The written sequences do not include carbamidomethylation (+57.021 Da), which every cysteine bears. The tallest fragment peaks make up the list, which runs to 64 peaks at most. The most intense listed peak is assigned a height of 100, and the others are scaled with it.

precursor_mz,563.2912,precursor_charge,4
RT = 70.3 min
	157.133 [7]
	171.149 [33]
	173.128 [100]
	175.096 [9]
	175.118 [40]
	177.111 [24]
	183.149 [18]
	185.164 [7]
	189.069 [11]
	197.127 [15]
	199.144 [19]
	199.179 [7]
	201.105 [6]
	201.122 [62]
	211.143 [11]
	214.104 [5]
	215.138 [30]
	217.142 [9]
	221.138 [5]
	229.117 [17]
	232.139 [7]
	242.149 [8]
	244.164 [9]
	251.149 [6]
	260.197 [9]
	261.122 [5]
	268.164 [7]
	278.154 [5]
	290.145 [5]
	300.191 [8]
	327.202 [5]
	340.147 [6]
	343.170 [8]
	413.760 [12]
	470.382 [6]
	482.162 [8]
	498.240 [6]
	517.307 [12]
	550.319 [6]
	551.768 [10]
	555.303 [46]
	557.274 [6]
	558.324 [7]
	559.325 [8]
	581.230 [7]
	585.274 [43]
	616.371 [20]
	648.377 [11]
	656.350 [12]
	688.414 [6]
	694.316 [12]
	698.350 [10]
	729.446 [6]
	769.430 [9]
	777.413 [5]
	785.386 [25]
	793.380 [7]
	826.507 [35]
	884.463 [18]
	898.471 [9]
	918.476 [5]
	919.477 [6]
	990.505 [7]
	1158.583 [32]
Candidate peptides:
#1 SLVVVDDNHLPYLSISAHDR (99%)
Chemical formula: C99H156N28O32; Calculated monoisotopic mass: 2249.1440 Da; Error: -3.7 ppm; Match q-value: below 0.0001; Source protein: Uncharacterized protein (NITMOv2_4842, A0A0K2GJS9); Protein positions: 293-312; Neutral mass: 2249.136 Da
Peak annotations:
| m/z | ion |
|---|---|
| 175.12 | y1 |
| 290.15 | y2 |
| 214.10 | y3++ |
| 498.24 | y4 |
| 585.27 | y5 |
| 698.35 | y6 |
| 785.39 | y7 |
| 898.47 | y8 |
| 1158.58 | y10 |
| 201.12 | b2 |
| 300.19 | b3 |
| 173.13 | a2 |
| 482.16 | internal DDNH |

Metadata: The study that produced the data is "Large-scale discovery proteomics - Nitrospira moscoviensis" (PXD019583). Sampled organism(s): Nitrospira moscoviensis. Sample conditions: run type: fraction series; strain: M-1; genome: NZ_CP011801.1; material: cells; medium: NOB mineral salts medium with nitrite; setting: membrane bioreactor, steady state; extract: soluble protein fraction, high pH reversed-phase fractionated; fraction: high pH fraction 6. The digest was prepared with trypsin. Spectra were acquired on Q Exactive.